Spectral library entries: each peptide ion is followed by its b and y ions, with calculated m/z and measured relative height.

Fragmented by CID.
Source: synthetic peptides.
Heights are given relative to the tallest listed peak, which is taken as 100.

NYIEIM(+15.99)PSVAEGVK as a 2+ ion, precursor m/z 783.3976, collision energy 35
1) peak 246.181 1 y2
2) peak 278.114 11 b2
3) peak 303.203 6 y3
4) peak 345.195 1 y7^2
5) peak 391.198 38 b3
6) peak 393.721 1 y8^2
7) peak 432.245 5 y4
8) peak 467.239 2 y9^2
9) peak 503.282 30 y5
10) peak 520.240 40 b4
11) peak 523.781 13 y10^2
12) peak 588.302 3 y11^2
13) peak 602.351 5 y6
14) peak 633.324 31 b5
15) peak 644.844 55 y12^2
16) peak 689.383 5 y7
17) peak 726.376 6 y13^2
18) peak 786.436 4 y8
19) peak 877.412 2 b7
20) peak 933.471 100 y9
21) peak 964.444 1 b8
22) peak 1046.555 72 y10
23) peak 1063.513 10 b9
24) peak 1134.550 3 b10
25) peak 1175.598 93 y11
26) peak 1263.593 7 b11
27) peak 1288.682 28 y12
28) peak 1320.614 1 b12
29) peak 1419.682 10 b13

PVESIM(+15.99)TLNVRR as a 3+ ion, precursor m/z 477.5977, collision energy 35
1) peak 175.119 1 y1
2) peak 197.128 8 b2
3) peak 215.648 1 y3^2
4) peak 272.669 1 y4^2
5) peak 326.171 3 b3
6) peak 329.211 1 y5^2
7) peak 331.220 1 y2
8) peak 379.735 1 y6^2
9) peak 413.203 1 b4
10) peak 430.288 1 y3
11) peak 453.253 2 y7^2
12) peak 509.795 2 y8^2
13) peak 526.287 1 b5
14) peak 544.331 1 y4
15) peak 553.311 10 y9^2
16) peak 617.832 100 y10^2
17) peak 657.415 1 y5
18) peak 667.366 25 y11^2
19) peak 673.323 1 b6
20) peak 758.463 1 y6
21) peak 774.370 1 b7
22) peak 887.454 1 b8
23) peak 905.499 1 y7
24) peak 1100.566 1 b10

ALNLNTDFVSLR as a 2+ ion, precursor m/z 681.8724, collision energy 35
1) peak 288.203 7 y2
2) peak 299.171 33 b3
3) peak 368.703 1 y6^2
4) peak 375.235 65 y3
5) peak 412.255 27 b4
6) peak 419.227 1 y7^2
7) peak 474.303 24 y4
8) peak 476.248 1 y8^2
9) peak 526.298 15 b5
10) peak 532.790 1 y9^2
11) peak 621.372 20 y5
12) peak 627.346 9 b6
13) peak 646.354 5 y11^2
14) peak 736.399 32 y6
15) peak 742.373 7 b7
16) peak 837.446 53 y7
17) peak 889.441 6 b8
18) peak 951.489 100 y8
19) peak 988.510 21 b9
20) peak 1064.573 26 y9
21) peak 1075.542 4 b10
22) peak 1178.616 16 y10
23) peak 1188.626 4 b11
24) peak 1291.700 1 y11

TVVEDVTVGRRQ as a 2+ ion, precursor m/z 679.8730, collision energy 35
1) peak 201.123 4 b2
2) peak 300.192 3 b3
3) peak 303.178 4 y2
4) peak 358.712 2 y6^2
5) peak 408.246 100 y7^2
6) peak 429.234 2 b4
7) peak 459.279 1 y3
8) peak 465.759 27 y8^2
9) peak 516.300 6 y4
10) peak 530.281 4 y9^2
11) peak 544.261 7 b5
12) peak 579.815 10 y10^2
13) peak 606.838 49 b11^2
14) peak 629.349 2 y11^2
15) peak 643.330 2 b6
16) peak 716.416 2 y6
17) peak 744.377 1 b7
18) peak 815.485 5 y7
19) peak 843.446 1 b8
20) peak 900.467 1 b9
21) peak 930.512 1 y8
22) peak 1056.568 5 b10
23) peak 1059.554 1 y9
24) peak 1158.623 1 y10
25) peak 1212.670 3 b11
26) peak 1257.691 1 y11

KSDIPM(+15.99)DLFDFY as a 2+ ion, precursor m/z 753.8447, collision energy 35
1) peak 329.150 26 y2
2) peak 331.161 1 b3
3) peak 444.177 97 y3
4) peak 444.245 97 b4
5) peak 591.245 21 y4
6) peak 663.308 100 b11^2
7) peak 688.333 7 b6
8) peak 704.329 4 y5
9) peak 803.360 4 b7
10) peak 819.356 1 y6
11) peak 916.444 15 b8
12) peak 966.391 1 y7
13) peak 1063.444 82 y8
14) peak 1063.513 82 b9
15) peak 1178.540 36 b10

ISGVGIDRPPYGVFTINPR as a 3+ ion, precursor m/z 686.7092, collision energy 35
1) peak 201.123 1 b2
2) peak 250.153 1 y4^2
3) peak 258.145 2 b3
4) peak 272.172 2 y2
5) peak 357.213 8 b4
6) peak 374.211 3 y6^2
7) peak 386.215 4 y3
8) peak 414.235 4 b5
9) peak 423.745 1 y7^2
10) peak 448.253 1 b9^2
11) peak 452.256 1 y8^2
12) peak 496.780 1 b10^2
13) peak 499.299 7 y4
14) peak 527.319 6 b6
15) peak 578.311 4 b11^2
16) peak 582.314 1 y10^2
17) peak 600.346 11 y5
18) peak 606.822 5 b12^2
19) peak 630.840 6 y11^2
20) peak 642.346 6 b7
21) peak 656.356 15 b13^2
22) peak 708.891 7 y12^2
23) peak 729.891 4 b14^2
24) peak 747.415 14 y6
25) peak 766.404 30 y13^2
26) peak 780.414 3 b15^2
27) peak 798.447 4 b8
28) peak 822.946 18 y14^2
29) peak 836.956 2 b16^2
30) peak 846.483 2 y7
31) peak 851.457 100 y15^2
32) peak 895.500 1 b9
33) peak 900.991 3 y16^2
34) peak 903.505 4 y8
35) peak 929.502 32 y17^2
36) peak 942.504 1 b18^2
37) peak 973.018 11 y18^2
38) peak 992.552 1 b10
39) peak 1066.568 1 y9
40) peak 1155.616 1 b11
41) peak 1163.621 1 y10
42) peak 1212.637 1 b12
43) peak 1260.674 1 y11
44) peak 1311.706 1 b13
45) peak 1786.949 1 b17

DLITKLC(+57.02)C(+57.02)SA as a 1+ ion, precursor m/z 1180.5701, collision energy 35
1) peak 337.118 1 y3
2) peak 342.202 3 b3
3) peak 443.250 21 b4
4) peak 497.148 5 y4
5) peak 571.345 16 b5
6) peak 610.232 6 y5
7) peak 684.429 87 b6
8) peak 738.327 51 y6
9) peak 839.375 100 y7
10) peak 844.460 58 b7
11) peak 952.459 33 y8
12) peak 1004.490 50 b8
13) peak 1065.543 70 y9
14) peak 1091.522 56 b9

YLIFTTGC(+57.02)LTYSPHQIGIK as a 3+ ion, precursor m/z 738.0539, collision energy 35
1) peak 260.197 1 y2
2) peak 277.155 15 b2
3) peak 317.218 1 y3
4) peak 348.214 1 y6^2
5) peak 390.239 8 b3
6) peak 396.740 1 y7^2
7) peak 430.302 1 y4
8) peak 440.256 4 y8^2
9) peak 521.788 2 y9^2
10) peak 537.307 3 b4
11) peak 558.361 1 y5
12) peak 572.311 3 y10^2
13) peak 628.854 2 y11^2
14) peak 638.355 4 b5
15) peak 695.420 3 y6
16) peak 708.869 5 y12^2
17) peak 787.903 25 y14^2
18) peak 792.473 3 y7
19) peak 796.424 1 b7
20) peak 838.427 46 y15^2
21) peak 879.505 5 y8
22) peak 891.930 1 b15^2
23) peak 911.961 100 y16^2
24) peak 948.472 1 b16^2
25) peak 956.455 1 b8
26) peak 968.503 94 y17^2
27) peak 1025.046 3 y18^2
28) peak 1033.524 1 b18^2
29) peak 1042.568 4 y9
30) peak 1069.539 1 b9
31) peak 1143.616 2 y10
32) peak 1170.586 1 b10
33) peak 1256.700 1 y11
34) peak 1333.650 1 b11
35) peak 1416.730 1 y12
36) peak 1574.800 1 y14
37) peak 1675.847 1 y15

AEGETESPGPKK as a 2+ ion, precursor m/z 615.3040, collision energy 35
1) peak 201.087 6 b2
2) peak 258.108 7 b3
3) peak 275.208 1 y2
4) peak 372.261 6 y3
5) peak 387.151 8 b4
6) peak 422.232 7 y8^2
7) peak 429.282 15 y4
8) peak 486.753 6 y9^2
9) peak 488.199 3 b5
10) peak 515.264 100 y10^2
11) peak 526.335 32 y5
12) peak 542.251 3 b11^2
13) peak 579.786 18 y11^2
14) peak 704.273 1 b7
15) peak 742.409 16 y7
16) peak 801.326 3 b8
17) peak 843.457 41 y8
18) peak 955.400 2 b10
19) peak 972.500 5 y9
20) peak 1029.521 35 y10
21) peak 1083.495 5 b11